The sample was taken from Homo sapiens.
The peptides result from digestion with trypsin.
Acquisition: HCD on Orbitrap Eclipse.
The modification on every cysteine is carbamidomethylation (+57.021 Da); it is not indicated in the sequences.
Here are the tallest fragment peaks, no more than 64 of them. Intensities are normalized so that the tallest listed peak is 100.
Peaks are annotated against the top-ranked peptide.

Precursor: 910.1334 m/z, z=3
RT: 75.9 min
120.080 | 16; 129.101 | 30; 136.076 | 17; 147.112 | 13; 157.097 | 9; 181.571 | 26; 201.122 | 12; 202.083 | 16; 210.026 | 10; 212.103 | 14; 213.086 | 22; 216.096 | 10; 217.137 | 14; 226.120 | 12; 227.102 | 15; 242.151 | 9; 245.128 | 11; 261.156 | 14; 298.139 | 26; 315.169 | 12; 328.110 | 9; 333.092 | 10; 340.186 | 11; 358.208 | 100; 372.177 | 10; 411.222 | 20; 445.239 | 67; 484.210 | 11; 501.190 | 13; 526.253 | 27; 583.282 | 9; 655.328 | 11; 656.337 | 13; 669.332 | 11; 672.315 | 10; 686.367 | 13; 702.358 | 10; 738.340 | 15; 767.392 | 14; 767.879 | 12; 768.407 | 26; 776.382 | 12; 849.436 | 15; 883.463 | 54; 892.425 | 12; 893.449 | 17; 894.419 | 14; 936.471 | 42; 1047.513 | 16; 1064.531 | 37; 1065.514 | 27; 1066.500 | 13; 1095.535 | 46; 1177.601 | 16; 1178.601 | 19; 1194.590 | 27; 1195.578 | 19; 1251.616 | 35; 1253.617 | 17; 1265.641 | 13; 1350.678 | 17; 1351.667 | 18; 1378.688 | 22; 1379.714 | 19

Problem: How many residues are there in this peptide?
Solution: It has 25 residues.

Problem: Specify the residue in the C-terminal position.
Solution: K = lysine.

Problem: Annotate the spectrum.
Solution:
b3+ 358.208
y4+ 445.239
b8+ 883.463
b10+ 1095.535
y8+ 936.471
y9+ 1064.531
b12+ 1251.616
y1-H2O+ 129.101
b11+ 1194.590
int PEA 298.139
int DP 213.086
y12+ 1378.688
int LPEA 411.222
y10+ isotope 1178.601
imm Y 136.076
b13+ 1350.678
y9-NH3+ 1047.513
y10+ 1177.601
imm F 120.080
int NS 202.083
y7+ 849.436
int PE 227.102
int PN 212.103
a2+ 217.137
y2+ 261.156
y6+ 686.367
y1+ 147.112
y14++ 767.879
int SL 201.122
b2+ 245.128
int LPE 340.186
int QS 216.096
int DPD 328.110
int VG 157.097
int LQ 242.151

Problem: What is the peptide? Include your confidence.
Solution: FPLPEAIDPDVGVNSLQSYQLSPNK 99%

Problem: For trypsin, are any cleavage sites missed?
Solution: No.

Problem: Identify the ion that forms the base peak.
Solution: Peak m/z 358.208 -> b3+: the first 3 residues (FPL), charge 1+.